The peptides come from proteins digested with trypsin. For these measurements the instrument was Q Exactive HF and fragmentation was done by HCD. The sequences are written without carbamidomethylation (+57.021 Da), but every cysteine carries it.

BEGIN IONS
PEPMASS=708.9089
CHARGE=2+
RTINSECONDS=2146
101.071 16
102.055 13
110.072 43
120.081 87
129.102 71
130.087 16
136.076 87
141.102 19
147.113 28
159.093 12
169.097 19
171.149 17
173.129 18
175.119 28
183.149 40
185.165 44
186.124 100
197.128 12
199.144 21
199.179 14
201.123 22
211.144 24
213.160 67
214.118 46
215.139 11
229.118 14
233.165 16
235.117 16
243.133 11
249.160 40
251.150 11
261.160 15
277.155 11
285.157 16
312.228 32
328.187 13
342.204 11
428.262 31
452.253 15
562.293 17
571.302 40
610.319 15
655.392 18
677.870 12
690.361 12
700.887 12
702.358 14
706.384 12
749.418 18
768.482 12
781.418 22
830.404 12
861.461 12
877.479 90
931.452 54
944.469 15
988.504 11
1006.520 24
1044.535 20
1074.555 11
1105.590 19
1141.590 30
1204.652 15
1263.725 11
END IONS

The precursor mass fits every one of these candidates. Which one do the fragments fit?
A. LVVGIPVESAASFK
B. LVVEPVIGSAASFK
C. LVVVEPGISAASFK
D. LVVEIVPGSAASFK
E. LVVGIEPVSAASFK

Answer: C

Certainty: high, 99%
Fragment matches: 147.113 -> y1, 452.253 -> y4, 610.319 -> y6, 877.479 -> y9, 1006.520 -> y10, 1105.590 -> y11, 1204.652 -> y12, 213.160 -> b2, 312.228 -> b3, 129.102 -> y1-H2O, 130.087 -> y1-NH3, 277.155 -> y2-NH3, 988.504 -> y10-H2O, 185.165 -> a2, 328.187 -> internal VVE, 102.055 -> Imm-E, 120.081 -> Imm-F